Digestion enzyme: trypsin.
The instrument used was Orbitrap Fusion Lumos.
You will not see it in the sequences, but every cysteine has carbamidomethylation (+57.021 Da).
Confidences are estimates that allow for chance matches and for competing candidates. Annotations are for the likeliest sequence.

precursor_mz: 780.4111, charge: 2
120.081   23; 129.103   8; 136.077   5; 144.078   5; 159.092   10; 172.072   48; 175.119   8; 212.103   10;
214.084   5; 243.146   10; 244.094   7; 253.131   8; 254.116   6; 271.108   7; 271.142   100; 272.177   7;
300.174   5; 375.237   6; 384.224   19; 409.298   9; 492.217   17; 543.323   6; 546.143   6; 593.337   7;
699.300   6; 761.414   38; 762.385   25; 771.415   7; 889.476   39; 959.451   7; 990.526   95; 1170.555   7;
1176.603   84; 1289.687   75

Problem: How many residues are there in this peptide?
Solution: It contains 14 residues.

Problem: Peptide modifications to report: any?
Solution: Negative.

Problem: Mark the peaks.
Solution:
  271.142 b3
  990.526 y9
  1176.603 y10
  1289.687 y11
  172.072 b2
  889.476 y8
  761.414 y7
  384.224 b4
  159.092 immonium W
  243.146 a3
  175.119 y1
  253.131 b3-H2O
  272.177 int. LW-CO
  771.415 precursor-H2O(2+)
  254.116 b3-NH3
  375.237 y3
  300.174 int. LW
  144.078 a2

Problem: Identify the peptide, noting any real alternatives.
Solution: NGVLWTQGSLETVR
Certainty: very strong

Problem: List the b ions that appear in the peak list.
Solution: b2, b3 and b4.

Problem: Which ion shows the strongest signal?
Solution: Peak at m/z 271.142, assigned b3: the first 3 residues (NGV), charge 1+.

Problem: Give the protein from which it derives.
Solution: Sialoadhesin (Siglec1, Q62230), residues 743 to 756.